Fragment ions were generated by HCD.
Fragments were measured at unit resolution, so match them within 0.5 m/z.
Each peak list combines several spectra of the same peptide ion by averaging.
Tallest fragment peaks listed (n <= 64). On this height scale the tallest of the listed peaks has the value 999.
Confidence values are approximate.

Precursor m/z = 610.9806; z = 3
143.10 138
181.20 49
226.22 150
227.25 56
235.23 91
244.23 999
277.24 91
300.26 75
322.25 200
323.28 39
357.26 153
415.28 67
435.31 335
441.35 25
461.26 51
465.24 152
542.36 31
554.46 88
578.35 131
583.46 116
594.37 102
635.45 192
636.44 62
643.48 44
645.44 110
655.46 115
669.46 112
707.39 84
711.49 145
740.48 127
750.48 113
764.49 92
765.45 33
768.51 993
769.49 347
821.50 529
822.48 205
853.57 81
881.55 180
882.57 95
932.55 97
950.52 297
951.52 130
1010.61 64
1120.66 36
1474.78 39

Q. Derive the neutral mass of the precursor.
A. The expression (m/z − 1.00728) × 3 evaluates to 1829.920 Da.

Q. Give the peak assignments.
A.
mz,ion
244.23,y2
357.26,y3
635.45,y5
764.49,y6
821.50,y7
950.52,y8
1120.66,y10
322.25,b3
435.31,b4
711.49,b6
768.51,b7
881.55,b8
441.35,b8^2
1010.61,b9
1474.78,b13
226.22,y2-H2O
750.48,b7-H2O
181.20,a2
554.46,a5
740.48,a7
853.57,a8
636.44,y5 M+1
765.45,y6 M+1
769.49,b7 M+1
822.48,y7 M+1
882.57,b8 M+1
951.52,y8 M+1

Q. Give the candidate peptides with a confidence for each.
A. {"HALLFEGLEGEYDIPK": "near certain, 99%"}

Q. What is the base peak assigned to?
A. The peak at m/z 244.23 is the ion y2, which here means the last 2 residues (PK), charge 1+.

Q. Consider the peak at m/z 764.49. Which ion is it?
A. The ion y6 gives the peak at m/z 764.49; it corresponds to the last 6 residues (EYDIPK), charge 1+.

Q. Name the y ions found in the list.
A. y2, y3, y5, y6, y7, y8 and y10.

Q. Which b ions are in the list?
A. b3, b4, b6, b7, b8, b9 and b13.